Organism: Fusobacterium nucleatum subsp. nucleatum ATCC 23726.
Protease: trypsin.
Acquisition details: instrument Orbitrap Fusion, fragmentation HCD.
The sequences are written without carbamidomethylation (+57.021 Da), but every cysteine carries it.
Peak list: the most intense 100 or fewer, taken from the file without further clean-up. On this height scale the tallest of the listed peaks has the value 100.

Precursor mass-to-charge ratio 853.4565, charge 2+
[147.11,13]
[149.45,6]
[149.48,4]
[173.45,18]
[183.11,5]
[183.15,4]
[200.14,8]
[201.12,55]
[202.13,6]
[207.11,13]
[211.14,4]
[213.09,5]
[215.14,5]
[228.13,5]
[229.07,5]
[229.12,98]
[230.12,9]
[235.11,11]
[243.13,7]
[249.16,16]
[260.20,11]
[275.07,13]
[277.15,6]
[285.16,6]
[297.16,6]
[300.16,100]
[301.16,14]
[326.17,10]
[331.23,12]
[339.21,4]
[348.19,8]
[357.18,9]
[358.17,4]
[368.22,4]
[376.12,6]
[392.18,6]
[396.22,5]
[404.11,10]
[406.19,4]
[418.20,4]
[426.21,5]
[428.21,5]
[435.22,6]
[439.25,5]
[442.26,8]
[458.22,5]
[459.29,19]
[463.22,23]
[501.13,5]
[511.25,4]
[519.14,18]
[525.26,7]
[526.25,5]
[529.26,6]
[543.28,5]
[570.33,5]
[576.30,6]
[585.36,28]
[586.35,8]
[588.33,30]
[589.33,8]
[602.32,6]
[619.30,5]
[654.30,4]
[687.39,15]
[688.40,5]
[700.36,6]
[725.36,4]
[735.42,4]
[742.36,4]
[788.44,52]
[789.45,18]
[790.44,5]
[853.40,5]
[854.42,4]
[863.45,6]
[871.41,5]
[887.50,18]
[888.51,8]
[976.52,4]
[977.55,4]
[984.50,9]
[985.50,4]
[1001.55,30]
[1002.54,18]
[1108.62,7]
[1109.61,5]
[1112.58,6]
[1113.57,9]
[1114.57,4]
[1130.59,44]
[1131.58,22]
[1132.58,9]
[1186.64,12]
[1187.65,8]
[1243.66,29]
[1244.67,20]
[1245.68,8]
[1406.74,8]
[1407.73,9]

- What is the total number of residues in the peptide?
  Length: 15 residues.

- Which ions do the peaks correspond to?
  y1+: 147.11
y2+: 260.20
y3+: 331.23
y4+: 459.29
y5+: 588.33
y6+: 687.39
y7+: 788.44
y8+: 887.50
y9+: 1001.55
y10+: 1130.59
y11+: 1243.66
y12+: 1406.74
b2+: 229.12
b3+: 300.16
b4+: 463.22
b5+: 576.30
y4-NH3+: 442.26
y5-H2O+: 570.33
y10-H2O+: 1112.58
y10-NH3+: 1113.57
a2+: 201.12
a4+: 435.22
internal AY-CO: 207.11
internal AY: 235.11
internal LE: 243.13
internal YL-CO: 249.16
internal YL: 277.15
internal LAY: 348.19
internal YLE: 406.19
internal VEQA: 428.21
a2+ 13C: 202.13
b2+ 13C: 230.12
b3+ 13C: 301.16
y5+ 13C: 589.33
y6+ 13C: 688.40
y7+ 13C: 789.45
y8+ 13C: 888.51
y10-NH3+ 13C: 1114.57
y10+ 13C: 1131.58
y10+ 13C2: 1132.58
y11+ 13C: 1244.67
y11+ 13C2: 1245.68
y12+ 13C: 1407.73

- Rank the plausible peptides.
  DLAYLENVTVEQALK
Estimated confidence: 0.99

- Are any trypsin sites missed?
  The peptide contains none.

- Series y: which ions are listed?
  y1, y2, y3, y4, y5, y6, y7, y8, y9, y10, y11 and y12.

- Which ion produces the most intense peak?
  The peak at m/z 300.16 belongs to b3+, i.e. the first 3 residues (DLA), charge 1+.